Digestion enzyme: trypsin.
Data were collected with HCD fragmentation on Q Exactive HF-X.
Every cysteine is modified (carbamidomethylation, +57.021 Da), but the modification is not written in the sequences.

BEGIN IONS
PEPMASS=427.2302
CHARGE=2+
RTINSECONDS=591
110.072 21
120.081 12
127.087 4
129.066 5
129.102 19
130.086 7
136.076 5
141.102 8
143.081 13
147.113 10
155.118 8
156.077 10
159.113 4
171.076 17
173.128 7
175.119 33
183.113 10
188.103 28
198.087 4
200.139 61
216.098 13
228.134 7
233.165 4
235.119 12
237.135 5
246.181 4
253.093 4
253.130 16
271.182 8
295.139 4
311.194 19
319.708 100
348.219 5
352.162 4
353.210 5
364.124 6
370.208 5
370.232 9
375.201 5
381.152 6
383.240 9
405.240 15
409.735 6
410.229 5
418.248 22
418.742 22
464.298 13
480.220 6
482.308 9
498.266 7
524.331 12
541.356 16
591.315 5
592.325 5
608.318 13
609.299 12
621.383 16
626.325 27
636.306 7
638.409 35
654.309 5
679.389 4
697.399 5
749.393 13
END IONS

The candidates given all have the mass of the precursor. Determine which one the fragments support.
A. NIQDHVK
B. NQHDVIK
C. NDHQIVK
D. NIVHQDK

A, namely NIQDHVK.

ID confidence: very strong
Fragment ions: 110.072 Imm-H, 129.102 y1-18, 130.086 y1-17, 147.113 y1, 200.139 a2, 228.134 b2, 246.181 y2, 352.162 internal DHV, 370.208 y6^2, 381.152 internal QDH, 383.240 y3, 480.220 internal QDHV, 498.266 y4, 608.318 y5-18, 609.299 y5-17, 626.325 y5